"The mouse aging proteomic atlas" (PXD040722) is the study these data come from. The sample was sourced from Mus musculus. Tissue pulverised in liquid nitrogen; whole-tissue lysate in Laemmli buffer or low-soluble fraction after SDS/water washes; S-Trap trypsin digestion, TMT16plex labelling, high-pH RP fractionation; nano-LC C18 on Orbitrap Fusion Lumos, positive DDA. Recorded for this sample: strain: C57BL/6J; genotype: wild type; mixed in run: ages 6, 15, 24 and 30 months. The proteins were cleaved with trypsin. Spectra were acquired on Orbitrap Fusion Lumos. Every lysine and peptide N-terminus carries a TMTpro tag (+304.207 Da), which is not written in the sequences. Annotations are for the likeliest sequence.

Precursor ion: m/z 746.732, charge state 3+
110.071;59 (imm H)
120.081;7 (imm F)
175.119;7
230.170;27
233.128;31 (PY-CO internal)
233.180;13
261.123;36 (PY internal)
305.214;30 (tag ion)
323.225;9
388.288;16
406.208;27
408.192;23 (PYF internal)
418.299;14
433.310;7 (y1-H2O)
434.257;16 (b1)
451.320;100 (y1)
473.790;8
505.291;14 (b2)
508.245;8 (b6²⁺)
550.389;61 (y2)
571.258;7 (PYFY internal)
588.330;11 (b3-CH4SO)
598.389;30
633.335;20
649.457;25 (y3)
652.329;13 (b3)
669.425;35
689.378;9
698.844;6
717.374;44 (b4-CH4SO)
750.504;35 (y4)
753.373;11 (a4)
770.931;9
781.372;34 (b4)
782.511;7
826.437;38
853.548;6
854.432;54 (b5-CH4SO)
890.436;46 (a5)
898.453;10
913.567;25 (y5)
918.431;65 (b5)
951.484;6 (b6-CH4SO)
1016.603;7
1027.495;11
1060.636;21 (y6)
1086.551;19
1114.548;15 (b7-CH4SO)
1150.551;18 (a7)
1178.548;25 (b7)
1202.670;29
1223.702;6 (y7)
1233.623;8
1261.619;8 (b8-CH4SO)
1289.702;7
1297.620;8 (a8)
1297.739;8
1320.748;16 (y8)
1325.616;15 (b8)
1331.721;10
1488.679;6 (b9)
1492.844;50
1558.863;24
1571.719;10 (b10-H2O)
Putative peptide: EAM[Oxidation]EHPYFYTVVK
Conf.: almost certain, 99%
Modified residues: oxidation on M3 | Chemical formula: C92[13C]14H158N18[15N]4O28S | Theoretical neutral mass: 2237.1688 Da | Intensity explained: 66% | Bonds covered: 12 of 12 | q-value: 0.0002 | From protein: Casein kinase II subunit alpha (Csnk2a1, Q60737) | Residues: 317-329 | Protein's organism: Mus musculus | Order not shown by the fragments: none